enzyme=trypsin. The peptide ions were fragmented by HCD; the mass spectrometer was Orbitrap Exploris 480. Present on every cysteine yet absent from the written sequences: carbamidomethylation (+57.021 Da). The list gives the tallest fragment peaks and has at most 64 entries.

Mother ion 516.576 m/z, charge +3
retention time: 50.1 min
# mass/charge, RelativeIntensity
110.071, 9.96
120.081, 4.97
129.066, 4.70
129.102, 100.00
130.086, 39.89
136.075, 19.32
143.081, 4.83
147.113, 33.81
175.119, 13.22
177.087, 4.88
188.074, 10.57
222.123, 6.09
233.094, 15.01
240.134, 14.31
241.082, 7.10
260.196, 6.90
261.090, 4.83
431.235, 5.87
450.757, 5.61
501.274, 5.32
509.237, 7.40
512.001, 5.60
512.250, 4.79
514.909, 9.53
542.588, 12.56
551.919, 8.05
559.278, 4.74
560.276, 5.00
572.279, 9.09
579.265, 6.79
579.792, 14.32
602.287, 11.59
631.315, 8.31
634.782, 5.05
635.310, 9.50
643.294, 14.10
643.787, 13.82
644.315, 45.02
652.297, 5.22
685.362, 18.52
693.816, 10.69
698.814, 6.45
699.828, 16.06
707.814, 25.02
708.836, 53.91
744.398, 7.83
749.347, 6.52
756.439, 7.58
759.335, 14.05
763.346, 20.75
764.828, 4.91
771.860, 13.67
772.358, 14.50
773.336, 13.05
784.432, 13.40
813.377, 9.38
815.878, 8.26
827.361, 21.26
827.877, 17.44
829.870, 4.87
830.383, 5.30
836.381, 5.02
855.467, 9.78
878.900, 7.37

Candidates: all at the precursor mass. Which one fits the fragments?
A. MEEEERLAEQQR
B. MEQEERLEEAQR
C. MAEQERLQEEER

The answer is A, MEEEERLAEQQR.

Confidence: 99%
Fragment assignments:
* 175.119 = y1
* 233.094 = a2
* 261.090 = b2
* 431.235 = y3
* 450.757 = y7++
* 560.276 = y4
* 579.792 = y9++
* 631.315 = y5
* 635.310 = y10-H2O++
* 644.315 = y10++
* 699.828 = y11-H2O++
* 708.836 = y11++
* 744.398 = y6